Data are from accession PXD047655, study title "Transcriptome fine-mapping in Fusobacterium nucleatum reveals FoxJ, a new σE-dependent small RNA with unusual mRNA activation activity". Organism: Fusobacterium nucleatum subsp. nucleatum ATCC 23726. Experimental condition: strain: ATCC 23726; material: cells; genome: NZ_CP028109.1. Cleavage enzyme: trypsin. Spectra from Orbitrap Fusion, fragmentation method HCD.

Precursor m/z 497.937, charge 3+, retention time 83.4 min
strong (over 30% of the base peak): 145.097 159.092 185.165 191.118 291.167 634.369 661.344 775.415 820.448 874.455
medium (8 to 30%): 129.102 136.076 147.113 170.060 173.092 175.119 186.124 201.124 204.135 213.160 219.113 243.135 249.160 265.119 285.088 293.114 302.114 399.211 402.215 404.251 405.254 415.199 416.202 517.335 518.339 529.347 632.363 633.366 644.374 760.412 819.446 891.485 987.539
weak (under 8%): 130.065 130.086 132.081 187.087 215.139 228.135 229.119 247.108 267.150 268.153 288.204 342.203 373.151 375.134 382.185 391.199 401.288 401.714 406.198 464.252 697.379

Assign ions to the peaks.
| m/z | ion |
|---|---|
| 136.08 | imm Y |
| 175.12 | y1 |
| 185.17 | a2 |
| 213.16 | b2 |
| 342.20 | b3 |
| 382.19 | y3-NH3 |
| 391.20 | internal YIN |
| 399.21 | y3 |
| 406.20 | internal LEY |
| 661.34 | y5 |
| 760.41 | y6 |
| 874.46 | y7 |
| 987.54 | y8 |

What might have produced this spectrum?
  VLEYINVYVSHR (confidence 0.99)